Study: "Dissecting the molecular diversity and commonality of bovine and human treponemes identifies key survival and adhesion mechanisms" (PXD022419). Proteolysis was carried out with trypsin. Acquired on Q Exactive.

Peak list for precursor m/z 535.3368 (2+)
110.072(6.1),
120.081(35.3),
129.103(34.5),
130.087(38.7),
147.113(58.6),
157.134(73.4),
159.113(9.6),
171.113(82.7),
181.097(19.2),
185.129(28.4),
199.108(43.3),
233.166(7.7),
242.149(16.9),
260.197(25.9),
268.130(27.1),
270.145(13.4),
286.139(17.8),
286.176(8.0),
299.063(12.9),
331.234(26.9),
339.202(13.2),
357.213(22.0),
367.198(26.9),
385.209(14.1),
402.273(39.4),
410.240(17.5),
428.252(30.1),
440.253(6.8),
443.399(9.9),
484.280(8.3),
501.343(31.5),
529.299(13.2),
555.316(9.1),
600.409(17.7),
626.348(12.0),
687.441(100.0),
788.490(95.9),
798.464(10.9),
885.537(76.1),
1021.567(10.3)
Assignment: IAPTSVVAAIK
Confidence: 0.99
Other candidates: nothing close
Mass error: +4.4 ppm
Matched intensity: 81%
Bond coverage: 9 of 10
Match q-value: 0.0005
Source protein: Solute-binding protein family 5 domain-containing protein (HMPREF9195_01701, A0AA87NNS8)
Location: 274-284
Residues whose order the peaks leave open: I1-A2
What each peak is:
129.103 y1-H2O
130.087 y1-NH3
147.113 y1
157.134 a2
171.113 internal VA
181.097 internal PT-H2O
185.129 b2
199.108 internal PT
242.149 internal VAA
260.197 y2
268.130 internal PTS-H2O
270.145 internal APT
286.139 internal PTS
286.176 internal SVV
331.234 y3
357.213 internal SVVA
385.209 internal PTSV
402.273 y4
484.280 internal PTSVV
501.343 y5
555.316 internal PTSVVA
600.409 y6
687.441 y7
788.490 y8
885.537 y9